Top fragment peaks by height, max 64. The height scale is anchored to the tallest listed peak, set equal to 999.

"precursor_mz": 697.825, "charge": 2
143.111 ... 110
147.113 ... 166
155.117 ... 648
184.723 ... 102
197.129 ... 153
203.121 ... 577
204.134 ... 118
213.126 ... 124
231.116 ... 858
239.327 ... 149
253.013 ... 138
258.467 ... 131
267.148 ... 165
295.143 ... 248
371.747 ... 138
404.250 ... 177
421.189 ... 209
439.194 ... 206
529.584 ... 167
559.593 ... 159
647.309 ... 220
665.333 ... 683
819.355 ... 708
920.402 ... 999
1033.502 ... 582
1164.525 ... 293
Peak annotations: 647.31 y6, 819.36 y8 +GD, 920.40 y9 +T, 1164.53 y11 +ML, 231.12 b2 +VM, 203.12 a2
Matches:
1) VMMLTGDNEGTAR - 0.90
PTMs: none
Formula: C55H95N17O21S2
Bond coverage: 4 of 12
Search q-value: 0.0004
Source protein: Copper-transporting ATPase copA (copA, Q6ML02)
Organism: Bdellovibrio bacteriovorus
Residues whose order the peaks leave open: V1-M2, M3-L4, G6-D7, N8-R13

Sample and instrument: Sample details: organism: Bdellovibrio bacteriovorus; material: cells; extract: whole cell extract; method: Q Exactive, HCD, 120 min gradient. The sample was digested using trypsin. Acquired with HCD fragmentation.